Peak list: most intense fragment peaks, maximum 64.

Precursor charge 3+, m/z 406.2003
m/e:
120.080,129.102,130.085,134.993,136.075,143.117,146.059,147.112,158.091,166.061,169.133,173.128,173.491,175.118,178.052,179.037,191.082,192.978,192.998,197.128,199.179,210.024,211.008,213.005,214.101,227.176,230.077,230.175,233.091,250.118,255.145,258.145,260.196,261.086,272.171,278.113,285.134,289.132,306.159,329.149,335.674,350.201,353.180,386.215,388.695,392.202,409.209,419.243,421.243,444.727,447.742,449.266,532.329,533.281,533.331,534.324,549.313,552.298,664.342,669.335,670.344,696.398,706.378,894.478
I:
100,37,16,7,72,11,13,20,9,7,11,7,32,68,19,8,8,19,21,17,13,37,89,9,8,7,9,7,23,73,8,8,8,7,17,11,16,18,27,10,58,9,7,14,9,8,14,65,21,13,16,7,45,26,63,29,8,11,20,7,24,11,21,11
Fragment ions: 175.12 -> y1, 272.17 -> y2, 386.22 -> y3, 533.28 -> y4, 670.34 -> y5, 335.67 -> y5++, 409.21 -> y6++, 444.73 -> y7++, 230.08 -> b2, 329.15 -> b3, 158.09 -> y1-NH3, 255.15 -> y2-NH3, 120.08 -> imm(F)
Proposed peptide: NDVAFHFNPR
Assignment confidence: 0.99
Modifications: none; Chemical formula: C55H77N17O15; Precursor mass error: +0.5 ppm; Matched intensity: 26%; Specificity: one end was not made by the enzyme; Stretches of unproven order: N1-D2

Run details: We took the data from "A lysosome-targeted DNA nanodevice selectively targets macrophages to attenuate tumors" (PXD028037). Sample from Mus musculus. The proteins underwent trypsin digestion. Data were collected with HCD fragmentation on Orbitrap Fusion Lumos.